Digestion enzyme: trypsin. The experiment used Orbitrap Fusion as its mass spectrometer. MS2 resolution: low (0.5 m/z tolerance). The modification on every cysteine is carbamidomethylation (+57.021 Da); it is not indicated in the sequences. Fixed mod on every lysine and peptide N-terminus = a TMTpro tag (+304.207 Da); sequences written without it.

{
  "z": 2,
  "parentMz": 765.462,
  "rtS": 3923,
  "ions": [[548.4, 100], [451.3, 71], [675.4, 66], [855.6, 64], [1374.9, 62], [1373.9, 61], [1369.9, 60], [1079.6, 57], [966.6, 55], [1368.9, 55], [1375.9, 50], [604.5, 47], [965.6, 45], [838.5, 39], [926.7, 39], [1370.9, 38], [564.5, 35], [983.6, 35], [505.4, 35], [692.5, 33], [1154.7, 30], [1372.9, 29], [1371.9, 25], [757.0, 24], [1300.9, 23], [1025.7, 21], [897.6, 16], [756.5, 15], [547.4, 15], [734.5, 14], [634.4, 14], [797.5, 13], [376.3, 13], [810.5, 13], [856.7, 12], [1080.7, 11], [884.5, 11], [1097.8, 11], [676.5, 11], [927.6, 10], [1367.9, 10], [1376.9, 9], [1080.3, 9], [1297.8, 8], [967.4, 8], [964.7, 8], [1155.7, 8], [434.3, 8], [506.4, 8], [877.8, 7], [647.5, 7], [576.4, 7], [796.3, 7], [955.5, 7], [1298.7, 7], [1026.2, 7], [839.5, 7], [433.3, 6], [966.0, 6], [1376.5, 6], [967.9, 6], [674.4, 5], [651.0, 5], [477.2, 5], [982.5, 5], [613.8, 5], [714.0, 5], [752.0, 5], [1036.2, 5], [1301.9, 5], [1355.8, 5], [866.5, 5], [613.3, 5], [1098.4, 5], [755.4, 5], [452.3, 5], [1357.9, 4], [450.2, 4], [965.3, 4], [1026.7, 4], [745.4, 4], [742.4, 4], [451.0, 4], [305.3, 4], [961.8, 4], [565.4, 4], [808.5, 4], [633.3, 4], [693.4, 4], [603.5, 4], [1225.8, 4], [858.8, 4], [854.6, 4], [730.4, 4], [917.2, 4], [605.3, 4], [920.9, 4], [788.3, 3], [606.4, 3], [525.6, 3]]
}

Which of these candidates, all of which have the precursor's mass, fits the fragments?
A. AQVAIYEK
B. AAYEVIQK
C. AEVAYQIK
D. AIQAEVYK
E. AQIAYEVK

Option C, AEVAYQIK. Matched b and y ions stand at 9 for A, 7 for B, 14 for C, 4 for D and 5 for E.

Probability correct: 99%
Assignments: 451.3 -> y1, 564.5 -> y2, 692.5 -> y3, 855.6 -> y4, 926.7 -> y5, 1025.7 -> y6, 1154.7 -> y7, 376.3 -> b1, 505.4 -> b2, 604.5 -> b3, 675.4 -> b4, 838.5 -> b5, 966.6 -> b6, 1079.6 -> b7, 433.3 -> y1-H2O, 434.3 -> y1-NH3, 547.4 -> y2-NH3, 674.4 -> y3-H2O, 576.4 -> a3, 647.5 -> a4, 756.5 -> precursor-H2O^2+, 452.3 -> y1 isotope, 506.4 -> b2 isotope, 565.4 -> y2 isotope, 605.3 -> b3 isotope, 676.5 -> b4 isotope, 693.4 -> y3 isotope, 839.5 -> b5 isotope, 856.7 -> y4 isotope, 927.6 -> y5 isotope, 967.4 -> b6 isotope, 1155.7 -> y7 isotope